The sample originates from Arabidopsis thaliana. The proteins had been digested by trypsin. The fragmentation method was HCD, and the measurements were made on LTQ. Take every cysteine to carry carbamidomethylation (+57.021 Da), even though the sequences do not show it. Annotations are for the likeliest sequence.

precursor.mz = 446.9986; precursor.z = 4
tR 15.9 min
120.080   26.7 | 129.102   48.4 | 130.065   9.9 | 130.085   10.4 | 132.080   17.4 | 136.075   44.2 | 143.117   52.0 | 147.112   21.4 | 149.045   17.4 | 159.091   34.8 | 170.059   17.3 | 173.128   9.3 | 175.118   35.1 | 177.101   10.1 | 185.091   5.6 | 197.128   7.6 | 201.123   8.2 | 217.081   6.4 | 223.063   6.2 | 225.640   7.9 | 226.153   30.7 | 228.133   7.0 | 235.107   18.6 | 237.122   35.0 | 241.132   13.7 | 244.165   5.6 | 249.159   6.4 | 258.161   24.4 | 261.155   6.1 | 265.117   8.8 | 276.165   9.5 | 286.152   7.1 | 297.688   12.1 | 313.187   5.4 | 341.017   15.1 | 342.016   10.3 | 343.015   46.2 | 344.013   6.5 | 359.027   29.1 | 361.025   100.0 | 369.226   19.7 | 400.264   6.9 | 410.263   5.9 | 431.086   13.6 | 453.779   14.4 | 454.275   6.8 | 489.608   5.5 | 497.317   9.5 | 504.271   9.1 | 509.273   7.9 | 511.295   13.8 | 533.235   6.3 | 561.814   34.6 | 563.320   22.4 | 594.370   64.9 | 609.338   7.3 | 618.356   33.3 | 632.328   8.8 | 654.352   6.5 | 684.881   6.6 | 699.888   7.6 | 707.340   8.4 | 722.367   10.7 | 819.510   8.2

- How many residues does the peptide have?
  It contains 15 residues.

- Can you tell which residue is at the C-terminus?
  Arginine, written R.

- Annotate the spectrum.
  y1 +R 175.118, y3 +PK 400.264, y4 +P 497.317, y4 2+ 249.159, y5 +P 594.370, y5 2+ 297.688, y7 +PK 819.510, y7 2+ 410.263, y8 2+ +S 453.779, y9 2+ +D 511.295, y10 2+ +T 561.814, y11 2+ +I 618.356, y12 2+ +Y 699.888, b2 +WV 286.152, a2 258.161, internal-SPK 313.187, immonium Y 136.075, immonium W 159.091

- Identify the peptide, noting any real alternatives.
  1) WVTYITDSPKPPPKR (almost certain, 99%)

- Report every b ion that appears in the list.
  b2.

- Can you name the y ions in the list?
  y1, y3, y4, y5, y7, y8, y9, y10, y11 and y12.